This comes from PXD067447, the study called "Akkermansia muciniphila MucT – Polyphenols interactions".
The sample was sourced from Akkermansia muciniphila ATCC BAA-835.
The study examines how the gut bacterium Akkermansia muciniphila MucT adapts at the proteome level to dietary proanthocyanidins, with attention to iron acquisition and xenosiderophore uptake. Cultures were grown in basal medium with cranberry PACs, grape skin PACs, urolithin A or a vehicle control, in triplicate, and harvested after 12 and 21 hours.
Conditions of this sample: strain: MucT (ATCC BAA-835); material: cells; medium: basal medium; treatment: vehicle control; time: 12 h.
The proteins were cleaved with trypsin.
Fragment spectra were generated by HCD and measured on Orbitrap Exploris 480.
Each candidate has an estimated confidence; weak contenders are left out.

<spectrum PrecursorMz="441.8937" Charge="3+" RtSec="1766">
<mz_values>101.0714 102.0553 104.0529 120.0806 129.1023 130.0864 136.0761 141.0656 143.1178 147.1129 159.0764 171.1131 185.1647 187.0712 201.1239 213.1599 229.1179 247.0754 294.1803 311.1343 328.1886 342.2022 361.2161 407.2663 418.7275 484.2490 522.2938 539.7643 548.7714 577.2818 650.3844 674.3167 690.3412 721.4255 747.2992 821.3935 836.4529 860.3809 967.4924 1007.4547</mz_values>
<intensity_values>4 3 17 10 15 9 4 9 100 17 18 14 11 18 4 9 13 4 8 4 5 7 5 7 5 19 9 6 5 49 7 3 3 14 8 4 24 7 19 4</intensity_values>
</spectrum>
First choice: GLGEMDAKDLFK (99%)
Modifications: none; Elemental formula: C58H94N14O19S; Share of listed intensity explained: 84%; Backbone bonds with an ion: 10 of 11; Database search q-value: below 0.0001; Protein match: DNA gyrase subunit B (gyrB, B2URM5); Precursor neutral mass: 1322.659 Da; Order not shown by the fragments: G1-L2
Interpreted peaks:
Imm-E	102.0553
Imm-M	104.0529
Imm-F	120.0806
y1-H2O	129.1023
y1-NH3	130.0864
a2	143.1178
y1	147.1129
int. GE-CO	159.0764
b2	171.1131
int. GE	187.0712
int. DL-CO	201.1239
int. DL	229.1179
int. MD	247.0754
y2	294.1803
y6++	361.2161
y3	407.2663
y7++	418.7275
y8++	484.2490
y4	522.2938
y9-H2O++	539.7643
y9++	548.7714
y10++	577.2818
y5	650.3844
y6	721.4255
y7	836.4529
y8	967.4924